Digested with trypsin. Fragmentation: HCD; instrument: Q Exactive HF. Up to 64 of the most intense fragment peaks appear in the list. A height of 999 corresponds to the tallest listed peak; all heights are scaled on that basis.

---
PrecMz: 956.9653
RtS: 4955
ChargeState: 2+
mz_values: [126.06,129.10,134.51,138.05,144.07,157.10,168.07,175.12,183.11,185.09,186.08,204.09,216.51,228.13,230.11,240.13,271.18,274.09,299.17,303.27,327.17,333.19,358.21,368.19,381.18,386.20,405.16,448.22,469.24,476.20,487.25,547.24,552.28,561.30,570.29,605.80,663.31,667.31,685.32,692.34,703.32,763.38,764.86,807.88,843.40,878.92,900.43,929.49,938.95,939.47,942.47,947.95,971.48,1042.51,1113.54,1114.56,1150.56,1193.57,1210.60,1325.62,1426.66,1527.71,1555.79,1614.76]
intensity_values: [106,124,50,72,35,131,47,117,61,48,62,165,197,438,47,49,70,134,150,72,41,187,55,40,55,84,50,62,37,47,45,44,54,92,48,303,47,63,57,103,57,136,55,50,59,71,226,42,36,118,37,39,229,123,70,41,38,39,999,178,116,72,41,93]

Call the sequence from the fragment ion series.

The neutral mass of the precursor (m/z 956.9653, 2+) is 1911.916 Da.

y series, reading in from the C-terminus, initial value water plus a proton (19.018):
y1 175.12: +156.10 = R
y3 333.19: +158.07 = a mass that would fit A + S, or G + T
y4 448.22: +115.03 = D
y5 561.30: +113.08 = L/I
y6 692.34: +131.04 = M
y7 763.38: +71.04 = A
y8 900.43: +137.05 = H
y9 971.48: +71.05 = A
y10 1042.51: +71.03 = A
y11 1113.54: +71.03 = A
y12 1210.60: +97.06 = P
y13 1325.62: +115.02 = D
y14 1426.66: +101.04 = T
y15 1527.71: +101.05 = T
y16 1614.76: +87.05 = S
Delta (MH+ - last y): 298.16 = a gap, left open

The b ions, taken from the N-terminus, build up from a proton (1.007):
b 157.10: +156.09 = a mass that would fit R, or G + V
b 228.13: +71.03 = A
b 299.17: +71.04 = A
b 386.20: +87.03 = S
b 487.25: +101.05 = T
b 703.32: +216.07 = a mass that would fit D + T, or E + S
b 1150.56: +447.24 = a gap, left open

Putting the steps together: (156.09 Da)AASTTDPAAAHAMLD(158.07 Da)R. This is not a full sequence. Mass does not tell L from I, so L stands for either.

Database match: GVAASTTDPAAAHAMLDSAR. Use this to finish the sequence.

156.09: GV, 156.090 by calculation
158.07: SA, 158.069 by calculation
The whole peptide comes to 1911.911 Da, against 1911.916 measured.

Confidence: very strong
Peaks accounted for:
  129.10 a2+
  157.10 b2+
  175.12 y1+
  228.13 b3+
  230.11 internal AAS
  240.13 internal PAA
  271.18 a4+
  299.17 b4+
  333.19 y3+
  358.21 a5+
  368.19 b5-H2O+
  386.20 b5+
  405.16 internal STTD
  448.22 y4+
  469.24 b6-H2O+
  487.25 b6+
  561.30 y5+
  570.29 b7-H2O+
  605.80 y12++
  663.31 y13++
  685.32 b8-H2O+
  692.34 y6+
  703.32 b8+
  763.38 y7+
  807.88 y16++
  843.40 y17++
  878.92 y18++
  900.43 y8+
  942.47 b11+
  947.95 prec-H2O++
  971.48 y9+
  1042.51 y10+
  1113.54 y11+
  1150.56 b13+
  1193.57 y12-NH3+
  1210.60 y12+
  1325.62 y13+
  1426.66 y14+
  1527.71 y15+
  1614.76 y16+